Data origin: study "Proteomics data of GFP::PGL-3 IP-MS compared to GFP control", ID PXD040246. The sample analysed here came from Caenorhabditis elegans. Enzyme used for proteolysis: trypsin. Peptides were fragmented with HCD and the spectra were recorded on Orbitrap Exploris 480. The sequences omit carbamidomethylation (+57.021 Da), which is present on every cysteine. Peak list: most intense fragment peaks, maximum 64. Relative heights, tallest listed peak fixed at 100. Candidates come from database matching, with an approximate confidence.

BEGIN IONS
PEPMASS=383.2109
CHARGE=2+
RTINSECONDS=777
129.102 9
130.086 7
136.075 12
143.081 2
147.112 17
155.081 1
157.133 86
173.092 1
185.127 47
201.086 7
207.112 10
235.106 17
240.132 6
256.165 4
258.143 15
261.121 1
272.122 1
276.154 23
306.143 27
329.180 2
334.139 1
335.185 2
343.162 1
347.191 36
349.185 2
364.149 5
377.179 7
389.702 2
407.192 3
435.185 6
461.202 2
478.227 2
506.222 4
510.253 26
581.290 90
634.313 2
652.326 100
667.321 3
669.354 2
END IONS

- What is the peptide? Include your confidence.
    LAAYAEK (99%)

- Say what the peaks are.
  147.11  y1
276.15  y2
347.19  y3
510.25  y4
581.29  y5
652.33  y6
185.13  b2
256.17  b3
129.10  y1-H2O
130.09  y1-NH3
258.14  y2-H2O
329.18  y3-H2O
634.31  y6-H2O
157.13  a2
143.08  internal-AA
173.09  internal-AE-CO
201.09  internal-AE
207.11  internal-AY-CO
235.11  internal-AY
306.14  internal-AAY
364.15  internal-YAE
377.18  internal-AAYA
435.19  internal-AYAE
136.08  immonium Y

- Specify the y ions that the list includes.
  y1, y2, y3, y4, y5 and y6.